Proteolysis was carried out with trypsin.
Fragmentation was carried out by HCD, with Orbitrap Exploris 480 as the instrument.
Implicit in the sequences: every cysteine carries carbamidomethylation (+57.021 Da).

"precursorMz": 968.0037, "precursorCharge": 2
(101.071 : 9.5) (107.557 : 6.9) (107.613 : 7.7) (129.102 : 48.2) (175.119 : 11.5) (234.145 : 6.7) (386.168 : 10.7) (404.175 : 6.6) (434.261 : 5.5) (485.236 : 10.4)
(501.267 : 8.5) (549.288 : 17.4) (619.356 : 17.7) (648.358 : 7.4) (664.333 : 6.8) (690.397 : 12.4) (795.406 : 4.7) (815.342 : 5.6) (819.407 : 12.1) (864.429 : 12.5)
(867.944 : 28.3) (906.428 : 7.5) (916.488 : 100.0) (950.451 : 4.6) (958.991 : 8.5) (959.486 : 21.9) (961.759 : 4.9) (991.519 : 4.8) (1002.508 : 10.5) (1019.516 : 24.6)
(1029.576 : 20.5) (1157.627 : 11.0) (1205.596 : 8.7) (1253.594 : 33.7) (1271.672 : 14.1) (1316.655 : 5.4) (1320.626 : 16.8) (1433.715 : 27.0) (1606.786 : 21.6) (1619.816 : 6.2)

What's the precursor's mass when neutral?
1933.993 Da = 2 × (m/z − 1.00728).

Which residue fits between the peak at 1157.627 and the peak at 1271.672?
The step is 114.045; asparagine (N) has residue mass 114.043 and matches it.

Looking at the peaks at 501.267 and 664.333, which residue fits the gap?
The spacing comes out at 163.066. That corresponds to tyrosine (Y), residue mass 163.063.

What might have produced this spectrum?
SLKGDYNQLPEAPALYR
Probability correct: 0.99

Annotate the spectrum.
175.119 y(1) | 619.356 y(5) | 690.397 y(6) | 916.488 y(8) | 1029.576 y(9) | 1157.627 y(10) | 1271.672 y(11) | 1606.786 y(14) | 867.944 y(15)²⁺ | 501.267 b(5) | 664.333 b(6) | 906.428 b(8) | 1019.516 b(9) | 1316.655 b(12) | 991.519 a(9) | 958.991 precursor-H2O²⁺ | 959.486 precursor-NH3²⁺ | 101.071 Q immonium

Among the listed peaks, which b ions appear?
b5, b6, b8, b9 and b12.